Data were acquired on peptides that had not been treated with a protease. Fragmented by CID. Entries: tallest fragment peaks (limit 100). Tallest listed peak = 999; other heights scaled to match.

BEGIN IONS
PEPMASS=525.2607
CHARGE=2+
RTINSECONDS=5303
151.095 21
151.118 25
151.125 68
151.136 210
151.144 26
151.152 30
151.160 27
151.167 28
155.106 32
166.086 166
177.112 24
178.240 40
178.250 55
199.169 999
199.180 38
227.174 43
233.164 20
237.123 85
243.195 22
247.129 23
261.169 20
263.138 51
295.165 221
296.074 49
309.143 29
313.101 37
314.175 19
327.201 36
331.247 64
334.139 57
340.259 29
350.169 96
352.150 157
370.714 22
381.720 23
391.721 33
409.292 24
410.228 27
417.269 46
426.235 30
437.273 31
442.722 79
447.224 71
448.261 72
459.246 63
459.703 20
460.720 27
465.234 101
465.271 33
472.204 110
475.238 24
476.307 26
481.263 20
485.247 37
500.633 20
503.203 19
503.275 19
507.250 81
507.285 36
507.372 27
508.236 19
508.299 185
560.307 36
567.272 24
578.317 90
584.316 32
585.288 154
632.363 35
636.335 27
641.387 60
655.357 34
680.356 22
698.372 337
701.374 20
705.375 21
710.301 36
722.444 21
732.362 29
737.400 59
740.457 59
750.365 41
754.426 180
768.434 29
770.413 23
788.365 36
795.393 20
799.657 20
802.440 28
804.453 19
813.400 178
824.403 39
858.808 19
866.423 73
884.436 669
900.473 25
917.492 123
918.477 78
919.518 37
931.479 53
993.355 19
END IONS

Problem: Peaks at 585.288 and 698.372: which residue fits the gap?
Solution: Spacing 113.084 -> leucine or isoleucine (L/I), residue mass 113.084.

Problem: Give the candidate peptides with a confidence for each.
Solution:
1. EAVGDLLDAF | near certain, 99%

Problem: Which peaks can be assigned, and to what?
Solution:
  166.086 y1
  237.123 y2
  352.150 y3
  465.234 y4
  578.317 y5
  750.365 y7
  472.204 b5
  585.288 b6
  698.372 b7
  813.400 b8
  884.436 b9
  334.139 y3-H2O
  447.224 y4-H2O
  560.307 y5-H2O
  732.362 y7-H2O
  567.272 b6-H2O
  680.356 b7-H2O
  795.393 b8-H2O
  866.423 b9-H2O
Apparently also in the isolation window: LLWGNAVYL (2+), giving b2 227.174, y2 295.165, y4 465.271, b5 584.316, y6 636.335, b6 655.357, b7 754.426, b8 917.492